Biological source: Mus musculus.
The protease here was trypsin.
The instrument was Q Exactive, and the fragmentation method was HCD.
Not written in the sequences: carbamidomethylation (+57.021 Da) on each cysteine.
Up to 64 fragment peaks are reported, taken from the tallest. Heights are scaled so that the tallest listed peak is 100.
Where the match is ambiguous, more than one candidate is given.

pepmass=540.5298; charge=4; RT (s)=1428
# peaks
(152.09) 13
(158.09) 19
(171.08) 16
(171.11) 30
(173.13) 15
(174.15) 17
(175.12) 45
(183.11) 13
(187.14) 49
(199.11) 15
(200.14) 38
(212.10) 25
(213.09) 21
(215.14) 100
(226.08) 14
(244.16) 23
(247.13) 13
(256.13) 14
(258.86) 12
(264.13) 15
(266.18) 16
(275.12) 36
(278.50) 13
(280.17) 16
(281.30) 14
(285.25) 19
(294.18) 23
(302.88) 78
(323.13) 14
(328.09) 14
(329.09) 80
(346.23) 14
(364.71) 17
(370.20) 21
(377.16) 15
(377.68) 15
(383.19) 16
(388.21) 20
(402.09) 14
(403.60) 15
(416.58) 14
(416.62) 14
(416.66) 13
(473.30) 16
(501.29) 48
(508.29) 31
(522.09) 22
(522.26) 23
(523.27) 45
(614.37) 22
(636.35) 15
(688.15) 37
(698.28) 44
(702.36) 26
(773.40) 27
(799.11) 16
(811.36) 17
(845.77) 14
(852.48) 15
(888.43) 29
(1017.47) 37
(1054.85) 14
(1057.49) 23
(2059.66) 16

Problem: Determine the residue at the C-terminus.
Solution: Arginine (R)

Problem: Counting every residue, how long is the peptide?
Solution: Number of residues: 19.

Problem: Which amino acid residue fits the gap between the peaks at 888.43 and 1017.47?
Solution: With a residue mass of 129.04, glutamate (E) matches the gap of 129.04.

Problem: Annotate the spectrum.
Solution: y1-NH3 = 158.09 | y1 = 175.12 | a2 = 247.13 | b2 = 275.12 | b6 2+ = 364.71 | b3-H2O = 370.20 | b3 = 388.21 | a4 = 473.30 | b4 = 501.29 | y4 = 508.29 | b5 = 614.37 | y6 = 702.36 | y7 = 773.40 | y8 = 888.43 | y9 = 1017.47

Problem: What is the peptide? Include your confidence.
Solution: HHLIINEATLEDAGHYAVR
Estimated confidence: very strong
Competing matches: none